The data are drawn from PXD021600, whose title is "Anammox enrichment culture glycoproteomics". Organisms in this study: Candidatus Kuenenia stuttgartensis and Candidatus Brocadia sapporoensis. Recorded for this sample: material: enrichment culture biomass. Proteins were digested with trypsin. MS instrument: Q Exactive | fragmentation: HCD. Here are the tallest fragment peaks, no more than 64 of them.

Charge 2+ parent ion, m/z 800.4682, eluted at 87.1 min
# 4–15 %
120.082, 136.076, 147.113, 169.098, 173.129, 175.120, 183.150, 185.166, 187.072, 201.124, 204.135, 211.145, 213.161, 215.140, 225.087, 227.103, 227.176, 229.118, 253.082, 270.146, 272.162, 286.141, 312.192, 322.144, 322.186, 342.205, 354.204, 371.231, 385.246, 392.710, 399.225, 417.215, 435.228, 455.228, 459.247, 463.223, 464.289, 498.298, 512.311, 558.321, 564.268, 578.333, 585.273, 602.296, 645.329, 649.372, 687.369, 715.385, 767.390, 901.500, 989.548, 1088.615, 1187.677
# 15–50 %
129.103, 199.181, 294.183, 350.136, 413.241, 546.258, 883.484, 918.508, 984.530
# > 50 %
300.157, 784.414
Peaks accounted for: {"immonium F": 120.082, "y1-H2O+": 129.103, "y1+": 147.113, "b2+": 187.072, "y2+": 204.135, "PAT internal": 270.146, "a3+": 272.162, "b3+": 300.157, "DLI internal": 342.205, "a4+": 385.246, "b4+": 413.241, "PATAN internal": 455.228, "y4+": 464.289, "b5+": 512.311, "y5+": 578.333, "PATANF internal": 602.296, "y6+": 649.372, "y9+": 918.508, "y10+": 989.548, "y11+": 1088.615, "y12+": 1187.677}
Peptide: ADLIVVAPATANFIGK - 0.80; else ADLLVVAPATANFIGK - 0.10
The I/L forms fit the peaks equally well.